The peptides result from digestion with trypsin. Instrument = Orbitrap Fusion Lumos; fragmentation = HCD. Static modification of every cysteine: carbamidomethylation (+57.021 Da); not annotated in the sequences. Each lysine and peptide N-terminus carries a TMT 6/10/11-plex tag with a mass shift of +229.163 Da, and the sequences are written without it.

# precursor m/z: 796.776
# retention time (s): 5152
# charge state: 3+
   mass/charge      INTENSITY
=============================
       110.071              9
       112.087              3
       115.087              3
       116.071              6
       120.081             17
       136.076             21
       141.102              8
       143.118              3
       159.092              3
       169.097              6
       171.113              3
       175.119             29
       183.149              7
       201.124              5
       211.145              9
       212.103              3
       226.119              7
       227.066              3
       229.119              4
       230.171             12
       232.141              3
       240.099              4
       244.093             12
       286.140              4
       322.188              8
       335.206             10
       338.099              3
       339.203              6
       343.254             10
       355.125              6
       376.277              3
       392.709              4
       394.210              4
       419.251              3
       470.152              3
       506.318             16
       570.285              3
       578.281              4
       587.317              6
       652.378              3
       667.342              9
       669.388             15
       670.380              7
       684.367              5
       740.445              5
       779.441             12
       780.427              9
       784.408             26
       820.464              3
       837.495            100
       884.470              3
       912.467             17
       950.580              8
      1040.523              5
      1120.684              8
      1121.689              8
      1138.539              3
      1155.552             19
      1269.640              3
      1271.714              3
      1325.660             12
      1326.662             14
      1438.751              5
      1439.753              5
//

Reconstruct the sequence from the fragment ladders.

Precursor: m/z 796.776; charge: 3+; neutral mass: 2387.306 Da.

y series from the C-terminal end, starting value H2O + H+ (19.018):
y1 175.119: +156.101 = R
y2 232.141: +57.022 = G
y ion 740.445: +508.304 = a gap of unknown composition
y ion 837.495: +97.050 = P
y ion 950.580: +113.085 = L/I
y ion 1120.684: +170.104 = possibly A + V, or G + L/I
From the last y ion to the intact peptide (MH+): 1267.63 = a gap of unknown composition

Stepping through the b ions from the N-terminus, beginning from a proton (1.007):
b1 343.254: +342.247 = L/I with the terminal +229.16
b2 506.318: +163.064 = Y
b3 669.388: +163.070 = Y
b4 784.408: +115.020 = D
b5 912.467: +128.059 = Q
b6 1040.523: +128.056 = Q
b7 1155.552: +115.029 = D
b9 1325.660: +170.108 = possibly A + V, or G + L/I
b10 1438.751: +113.091 = L/I

b 1155.552 plus y 1120.684 differs from the neutral mass plus two protons by 113.08 = L/I
b 1325.660 plus y 1120.684 differs from the neutral mass plus two protons by 57.02 = G

These singly charged ions give only part of the sequence: LYYDQQDLGLLP<508.304>GR. L = Leu or Ile.

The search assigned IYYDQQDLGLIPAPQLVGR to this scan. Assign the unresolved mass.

The gap of 508.304 is APQLV, calculated 508.301.
Whole peptide: calculated 2387.305 Da, measured 2387.306.

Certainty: 99%
Matched peaks:
mz,ion
837.495,y8
175.119,y1
784.408,b4
136.076,Y immonium
1155.552,b7
912.467,b5
506.318,b2
669.388,b3
1326.662,b9 isotope
244.093,int DQ
230.171,cleaved tag
1325.660,b9
335.206,y6++
343.254,b1
211.145,int IP
950.580,y9
141.102,int PA-CO
1121.689,y11 isotope
1120.684,y11
226.119,int PQ
183.149,int IP-CO
670.380,b3 isotope
339.203,int PQL
169.097,int PA
201.124,int DL-CO
1439.753,b10 isotope
1438.751,b10
740.445,y7
1040.523,b6
394.210,int PAPQ
229.119,int DL
286.140,int DLG
143.118,int LG-CO
652.378,y6-NH3
820.464,y8-NH3
171.113,int LG
884.470,a5
112.087,R-NH3 immonium
232.141,y2
419.251,y8++